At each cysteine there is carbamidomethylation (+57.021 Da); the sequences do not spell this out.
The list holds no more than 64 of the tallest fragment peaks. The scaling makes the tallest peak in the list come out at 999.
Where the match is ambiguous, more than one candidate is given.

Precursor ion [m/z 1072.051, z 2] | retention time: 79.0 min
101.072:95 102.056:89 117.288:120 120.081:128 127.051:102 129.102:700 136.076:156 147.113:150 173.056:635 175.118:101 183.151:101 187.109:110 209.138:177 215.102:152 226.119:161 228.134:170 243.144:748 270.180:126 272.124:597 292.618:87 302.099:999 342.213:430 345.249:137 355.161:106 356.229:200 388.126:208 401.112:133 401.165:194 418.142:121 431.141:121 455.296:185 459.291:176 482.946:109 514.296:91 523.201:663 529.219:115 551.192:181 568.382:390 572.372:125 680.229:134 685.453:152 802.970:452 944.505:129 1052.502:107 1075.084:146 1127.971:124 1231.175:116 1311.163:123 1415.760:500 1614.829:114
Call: GDEVQCEIEELGVIINKVV, highly likely
Modifications: only the fixed ones | Chemical formula: C92H155N23O33S | Cleavages seen: 8 of 18 | Order taken from the database: G1-D2, C6-V13, K17-V19
Peaks accounted for: 101.07 [imm(Q)], 102.06 [imm(E)], 173.06 [b2+], 270.18 [internal-LGV], 302.10 [b3+], 342.21 [internal-NKV], 345.25 [y3+], 356.23 [internal-INK], 401.17 [b4+], 455.30 [internal-INKV], 459.29 [y4+], 529.22 [b5+], 572.37 [y5+], 685.45 [y6+]

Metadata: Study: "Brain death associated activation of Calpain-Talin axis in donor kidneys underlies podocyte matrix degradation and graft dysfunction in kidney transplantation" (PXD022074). The sample was taken from Homo sapiens. Sample details: run type: fraction series; material: kidney cortex biopsy, pooled; fraction: gel slice 17. The enzyme used for digestion was trypsin. Instrument for these spectra: Q Exactive HF.